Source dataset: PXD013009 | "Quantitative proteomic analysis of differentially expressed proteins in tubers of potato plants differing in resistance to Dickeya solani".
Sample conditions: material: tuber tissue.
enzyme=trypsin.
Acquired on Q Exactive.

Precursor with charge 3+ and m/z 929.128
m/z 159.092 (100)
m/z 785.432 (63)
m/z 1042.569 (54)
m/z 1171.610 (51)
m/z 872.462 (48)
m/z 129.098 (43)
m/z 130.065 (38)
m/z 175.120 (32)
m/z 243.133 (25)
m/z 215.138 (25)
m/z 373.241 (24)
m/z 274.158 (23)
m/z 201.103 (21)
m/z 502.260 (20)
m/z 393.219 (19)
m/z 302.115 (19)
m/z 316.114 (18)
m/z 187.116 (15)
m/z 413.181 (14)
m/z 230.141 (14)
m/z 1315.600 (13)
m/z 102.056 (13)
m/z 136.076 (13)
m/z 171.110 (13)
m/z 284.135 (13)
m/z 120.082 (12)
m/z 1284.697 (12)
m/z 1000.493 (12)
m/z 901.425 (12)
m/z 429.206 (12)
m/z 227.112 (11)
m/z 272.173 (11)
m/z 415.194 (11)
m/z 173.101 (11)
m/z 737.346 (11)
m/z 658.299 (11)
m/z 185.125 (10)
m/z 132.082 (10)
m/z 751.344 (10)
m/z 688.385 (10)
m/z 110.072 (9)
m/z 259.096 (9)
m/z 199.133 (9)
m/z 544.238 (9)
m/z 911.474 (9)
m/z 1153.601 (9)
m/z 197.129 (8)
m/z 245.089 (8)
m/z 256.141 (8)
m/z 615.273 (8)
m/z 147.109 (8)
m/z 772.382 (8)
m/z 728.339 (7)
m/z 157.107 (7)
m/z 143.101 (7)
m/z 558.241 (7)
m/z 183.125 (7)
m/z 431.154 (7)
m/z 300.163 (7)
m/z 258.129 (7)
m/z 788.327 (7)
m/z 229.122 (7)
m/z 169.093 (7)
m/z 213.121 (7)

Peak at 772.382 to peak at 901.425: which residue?
Gap of 129.043 observed, consistent with residue mass 129.043 for glutamate (E).

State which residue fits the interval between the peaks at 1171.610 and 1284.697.
Delta = 113.087; match: leucine or isoleucine (L/I) (residue mass 113.084).

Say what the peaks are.
175.120	y1
785.432	y6
393.219	y6++
872.462	y7
1042.569	y9
1171.610	y10
1284.697	y11
215.138	b2
772.382	b7
901.425	b8
1000.493	b9
1315.600	b12
658.299	b12++
751.344	b13++
157.107	y1-H2O
911.474	y8-H2O
1153.601	y10-H2O
197.129	b2-H2O
243.133	LE internal
302.115	DW internal
316.114	AED internal
413.181	PWE internal
415.194	DWL internal
429.206	KDGQ internal
431.154	EDW internal
544.238	EDWL internal
102.056	Imm-E
159.092	Imm-W

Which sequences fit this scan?
ITKDGQEEVAEDWLEIGSPWEVVR, firm, 99%